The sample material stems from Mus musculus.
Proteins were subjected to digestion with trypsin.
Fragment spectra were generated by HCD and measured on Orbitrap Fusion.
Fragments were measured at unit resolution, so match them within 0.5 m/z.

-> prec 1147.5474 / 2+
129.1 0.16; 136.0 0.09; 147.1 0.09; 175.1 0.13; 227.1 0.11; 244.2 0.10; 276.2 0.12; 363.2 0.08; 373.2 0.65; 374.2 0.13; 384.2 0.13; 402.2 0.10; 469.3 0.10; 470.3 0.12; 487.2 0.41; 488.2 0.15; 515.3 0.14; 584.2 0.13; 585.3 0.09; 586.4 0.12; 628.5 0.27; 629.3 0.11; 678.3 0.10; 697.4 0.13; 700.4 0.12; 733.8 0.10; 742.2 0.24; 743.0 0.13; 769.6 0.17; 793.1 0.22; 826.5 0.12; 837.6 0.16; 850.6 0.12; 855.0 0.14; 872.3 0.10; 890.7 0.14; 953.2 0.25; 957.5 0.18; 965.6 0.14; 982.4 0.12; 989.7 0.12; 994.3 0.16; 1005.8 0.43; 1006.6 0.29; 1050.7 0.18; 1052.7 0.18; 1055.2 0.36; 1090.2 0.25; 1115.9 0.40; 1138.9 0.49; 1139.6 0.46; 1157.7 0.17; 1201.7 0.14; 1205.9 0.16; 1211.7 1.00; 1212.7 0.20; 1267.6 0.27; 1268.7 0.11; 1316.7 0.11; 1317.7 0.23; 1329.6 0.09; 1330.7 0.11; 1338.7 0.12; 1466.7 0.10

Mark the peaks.
y1 +K (147.1); y2 +E (276.2); y3 +P (373.2); y4 +N (487.2); y5 +V (586.4); y6 +N (700.4); y8 +QE (957.5); y10 +ED (1201.7); y11 +Q (1329.6); y12 +H (1466.7); y15(2+) +LSL (890.7); y20(2+) (1090.2); b3 +DAG (244.2); b5 +SA (402.2); b6 +L (515.3); b7 +L (628.5); b10 +SLH (965.6); y1-18 (129.1); y4-18 (469.3); y4-17 (470.3); b5-18 (384.2); b8-18 (697.4); precursor-18(2+) (1138.9); y4 13C (488.2); b7 13C (629.3)

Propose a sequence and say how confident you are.
DAGSALLSLHQEDQENVNPEK (confident, 99%)

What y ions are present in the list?
y1, y2, y3, y4, y5, y6, y8, y10, y11, y12, y15 and y20.

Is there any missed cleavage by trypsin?
The peptide contains none.